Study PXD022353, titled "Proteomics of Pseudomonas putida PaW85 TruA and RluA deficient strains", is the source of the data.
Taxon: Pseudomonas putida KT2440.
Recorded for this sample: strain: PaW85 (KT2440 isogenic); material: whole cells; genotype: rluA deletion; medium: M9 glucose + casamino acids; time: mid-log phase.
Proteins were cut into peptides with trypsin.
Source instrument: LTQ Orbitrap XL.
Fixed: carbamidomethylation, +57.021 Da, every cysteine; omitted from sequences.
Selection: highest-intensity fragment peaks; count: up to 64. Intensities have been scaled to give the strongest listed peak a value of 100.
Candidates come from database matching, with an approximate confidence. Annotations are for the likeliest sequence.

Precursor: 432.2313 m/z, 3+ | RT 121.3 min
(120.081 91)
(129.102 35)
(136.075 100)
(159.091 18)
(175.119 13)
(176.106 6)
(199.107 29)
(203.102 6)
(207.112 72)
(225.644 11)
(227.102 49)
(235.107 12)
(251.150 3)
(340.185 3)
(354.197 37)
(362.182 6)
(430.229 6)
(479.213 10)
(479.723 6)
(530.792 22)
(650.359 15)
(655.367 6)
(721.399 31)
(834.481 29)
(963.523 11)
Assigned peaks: y1 +R 175.119 | y3(2+) +FK 225.644 | y5 +AE 650.359 | y6 +A 721.399 | y7 +L 834.481 | y8 +E 963.523 | y9(2+) +P 530.792 | y9(3+) 354.197 | b2 +AY 235.107 | a2 207.112 | internal-PE-CO 199.107 | internal-PE 227.102 | internal-PEL 340.185 | immonium F 120.081 | immonium Y 136.075
Assignment: AYPELAAEFKR
Confidence: very high
Mods: none | Chemical formula: C60H91N15O17 | Calculated monoisotopic mass: 1293.6717 Da | Intensity explained: 84% | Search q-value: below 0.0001